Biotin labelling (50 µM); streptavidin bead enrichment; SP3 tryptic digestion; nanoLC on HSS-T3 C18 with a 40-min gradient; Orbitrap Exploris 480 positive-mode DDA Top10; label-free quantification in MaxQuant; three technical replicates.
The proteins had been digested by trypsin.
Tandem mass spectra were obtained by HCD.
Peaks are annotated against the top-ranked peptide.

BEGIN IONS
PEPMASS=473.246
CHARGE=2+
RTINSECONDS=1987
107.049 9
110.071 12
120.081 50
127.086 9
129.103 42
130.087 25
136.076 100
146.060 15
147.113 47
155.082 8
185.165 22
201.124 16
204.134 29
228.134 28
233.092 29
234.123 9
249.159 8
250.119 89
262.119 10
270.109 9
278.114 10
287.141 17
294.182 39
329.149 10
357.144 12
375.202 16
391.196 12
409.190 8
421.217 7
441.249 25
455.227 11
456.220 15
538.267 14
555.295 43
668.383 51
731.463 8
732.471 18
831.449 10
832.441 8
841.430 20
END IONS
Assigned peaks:
mz,ion
147.113,y1 +K
294.182,y2 +F
441.249,y3 +F
555.295,y4 +N
668.383,y5 +L
831.449,y6 +Y
278.114,b2 +NY
391.196,b3 +L
129.103,y1-H2O
130.087,y1-NH3
538.267,y4-NH3
250.119,a2
228.134,internal LN
234.123,internal NF-CO
262.119,internal NF
375.202,internal LNF
409.190,internal NFF
120.081,F immonium
136.076,Y immonium
Match: NYLNFFK (0.99)
PTMs: none | Molecular formula: C47H64N10O11 | Calculated mass: 944.4756 Da | Share of listed intensity explained: 68% | Bonds covered: 6 of 6 | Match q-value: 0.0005 | Residues the ladder does not order: none